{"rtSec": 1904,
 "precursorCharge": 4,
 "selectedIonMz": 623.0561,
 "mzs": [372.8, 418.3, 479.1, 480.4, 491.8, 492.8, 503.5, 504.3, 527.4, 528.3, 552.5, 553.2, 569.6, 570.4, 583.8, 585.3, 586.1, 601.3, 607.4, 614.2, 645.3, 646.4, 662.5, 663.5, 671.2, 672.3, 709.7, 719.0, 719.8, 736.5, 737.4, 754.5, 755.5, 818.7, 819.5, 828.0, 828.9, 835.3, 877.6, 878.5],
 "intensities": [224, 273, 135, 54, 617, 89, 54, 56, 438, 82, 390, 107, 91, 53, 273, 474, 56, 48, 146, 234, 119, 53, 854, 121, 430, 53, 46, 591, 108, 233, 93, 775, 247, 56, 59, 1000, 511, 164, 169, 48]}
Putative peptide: IHIDPC[Carbamidomethyl]VM[Oxidation]ALSTENHSFLNFK
Estimated confidence: high
Runners-up: none
Mods: carbamidomethylation on C6 and oxidation on M8
Calculated monoisotopic mass: 2488.1879 Da
Precursor error: +3.0 ppm
Protein: Methylcorrinoid:tetrahydrofolate methyltransferase (mtqA, P0DX08)
Observed mass: 2488.195 Da
Stretches of unproven order: I1-D4, P5-C6, S11-K21
Marked peaks: 662.5 -> y11²⁺; 719.0 -> y12²⁺ +L; 754.5 -> y13²⁺ +A; 828.0 -> y14²⁺ +M[Oxidation]; 552.5 -> y14³⁺; 877.6 -> y15²⁺ +V; 671.2 -> y17³⁺ +PC[Carbamidomethyl]; 479.1 -> b4; 736.5 -> b6 +PC[Carbamidomethyl]; 835.3 -> b7 +V; 418.3 -> b7²⁺; 491.8 -> b8²⁺ +M[Oxidation]; 527.4 -> b9²⁺ +A; 583.8 -> b10²⁺ +L; 737.4 -> b6 iso1

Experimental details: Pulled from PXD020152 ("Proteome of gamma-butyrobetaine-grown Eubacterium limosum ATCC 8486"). Biological source: Eubacterium limosum. Sample conditions: strain: ATCC 8486; genome: CP019962.1; material: cells; treatment: gamma-butyrobetaine as growth substrate; dose: 50 mM; medium: defined anaerobic low salt medium. Proteins were subjected to digestion with trypsin. Data were collected on Orbitrap Fusion. Fragment tolerance: 0.5 m/z.